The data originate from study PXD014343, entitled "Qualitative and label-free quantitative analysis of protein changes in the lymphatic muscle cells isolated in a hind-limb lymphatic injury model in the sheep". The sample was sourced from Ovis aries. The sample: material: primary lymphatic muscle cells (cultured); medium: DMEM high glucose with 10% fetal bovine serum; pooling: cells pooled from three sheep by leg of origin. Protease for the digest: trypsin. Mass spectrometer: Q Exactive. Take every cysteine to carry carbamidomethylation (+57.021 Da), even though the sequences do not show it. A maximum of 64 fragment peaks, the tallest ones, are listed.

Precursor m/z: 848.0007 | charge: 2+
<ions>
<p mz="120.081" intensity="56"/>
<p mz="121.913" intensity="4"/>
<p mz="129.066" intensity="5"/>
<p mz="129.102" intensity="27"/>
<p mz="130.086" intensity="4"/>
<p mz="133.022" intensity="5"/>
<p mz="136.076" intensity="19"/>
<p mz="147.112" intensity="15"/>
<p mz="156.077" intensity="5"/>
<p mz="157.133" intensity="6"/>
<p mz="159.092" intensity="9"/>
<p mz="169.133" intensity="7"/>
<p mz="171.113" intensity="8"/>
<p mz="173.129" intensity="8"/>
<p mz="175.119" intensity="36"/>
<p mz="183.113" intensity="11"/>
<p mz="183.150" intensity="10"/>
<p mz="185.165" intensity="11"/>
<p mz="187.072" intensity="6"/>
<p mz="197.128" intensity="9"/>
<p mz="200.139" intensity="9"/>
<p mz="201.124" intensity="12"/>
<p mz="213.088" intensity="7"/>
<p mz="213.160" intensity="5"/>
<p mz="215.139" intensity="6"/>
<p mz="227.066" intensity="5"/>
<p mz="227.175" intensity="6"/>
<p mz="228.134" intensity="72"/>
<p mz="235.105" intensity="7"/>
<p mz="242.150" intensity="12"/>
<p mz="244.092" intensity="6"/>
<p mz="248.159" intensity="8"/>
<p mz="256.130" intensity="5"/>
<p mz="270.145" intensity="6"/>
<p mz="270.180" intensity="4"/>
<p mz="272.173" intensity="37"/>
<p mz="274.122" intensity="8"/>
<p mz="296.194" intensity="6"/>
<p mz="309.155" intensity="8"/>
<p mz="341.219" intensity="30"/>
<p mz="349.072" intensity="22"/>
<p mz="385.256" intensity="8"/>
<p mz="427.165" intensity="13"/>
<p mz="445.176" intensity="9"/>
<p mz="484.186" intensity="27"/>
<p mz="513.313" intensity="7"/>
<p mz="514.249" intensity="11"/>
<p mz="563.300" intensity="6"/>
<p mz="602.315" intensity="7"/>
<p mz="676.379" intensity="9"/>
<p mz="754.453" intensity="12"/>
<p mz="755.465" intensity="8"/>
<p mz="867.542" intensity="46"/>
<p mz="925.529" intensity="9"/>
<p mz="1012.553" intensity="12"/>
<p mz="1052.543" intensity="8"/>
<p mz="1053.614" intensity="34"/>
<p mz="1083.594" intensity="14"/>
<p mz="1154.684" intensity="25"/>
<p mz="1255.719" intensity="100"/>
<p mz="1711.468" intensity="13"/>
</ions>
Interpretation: LNLVTTWLQLQIPR
Confidence: high, 99%
Lower-ranked matches: none close
Calculated monoisotopic mass: 1693.9879 Da
Precursor mass error: -0.6 ppm
Backbone bonds with an ion: 11 of 13
Protein match: Proteasome activator subunit 1 (PSME1, A0AC11BGN3)
Order not fixed by the main ion series: L1-N2, Q9-L10
Interpreted peaks: y10 (1255.719); b2 (228.134); y7 (867.542); y2 (272.173); y1 (175.119); y8 (1053.614); b3 (341.219); y9 (1154.684); y6 (754.453); int(LQ) (242.150); int(VT) (201.124); int(LV-CO) (185.165); int(VT-H2O) (183.113); W immonium (159.092); a2 (200.139); y3 (385.256); int(VT-CO) (173.129); y4 (513.313); int(LV) (213.160)